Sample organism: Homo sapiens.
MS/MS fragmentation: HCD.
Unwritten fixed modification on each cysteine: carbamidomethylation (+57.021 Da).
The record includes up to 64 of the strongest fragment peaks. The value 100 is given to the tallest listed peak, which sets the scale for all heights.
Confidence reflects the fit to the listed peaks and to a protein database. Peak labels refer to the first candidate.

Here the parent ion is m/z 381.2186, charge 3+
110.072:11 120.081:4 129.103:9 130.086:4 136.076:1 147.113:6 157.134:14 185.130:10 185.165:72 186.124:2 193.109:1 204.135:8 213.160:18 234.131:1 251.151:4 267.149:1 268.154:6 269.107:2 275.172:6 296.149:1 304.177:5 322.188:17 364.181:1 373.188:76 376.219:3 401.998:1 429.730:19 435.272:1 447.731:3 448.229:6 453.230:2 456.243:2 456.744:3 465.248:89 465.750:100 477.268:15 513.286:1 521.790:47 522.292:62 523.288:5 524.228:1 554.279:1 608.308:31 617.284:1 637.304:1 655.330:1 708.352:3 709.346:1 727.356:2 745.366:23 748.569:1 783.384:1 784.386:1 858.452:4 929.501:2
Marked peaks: 110.072 [imm. H], 129.103 [y1-H2O], 130.086 [y1-NH3], 147.113 [y1], 157.134 [internal IA-CO], 185.130 [internal IA], 185.165 [a2], 186.124 [y2-H2O], 204.135 [y2], 213.160 [b2], 251.151 [internal LH], 269.107 [internal HM], 275.172 [y3], 322.188 [internal ALH], 364.181 [y7-H2O 2+], 373.188 [y7 2+], 376.219 [y4], 429.730 [y8 2+], 435.272 [internal IALH], 453.230 [internal ALHM], 456.243 [y9-H2O 2+], 465.248 [y9 2+], 465.750 [y9 2+ iso1], 477.268 [y5], 521.790 [y10 2+], 522.292 [y10 2+ iso1], 608.308 [y6], 727.356 [y7-H2O], 745.366 [y7], 858.452 [y8]
Sequences that fit:
#1 VIALHMTTAGK, confident
Formula: C50H88N14O14S
Matched intensity: 92%
Backbone bonds with an ion: 10 of 10
Precursor neutral mass: 1140.634 Da
Order not fixed by the main ion series: none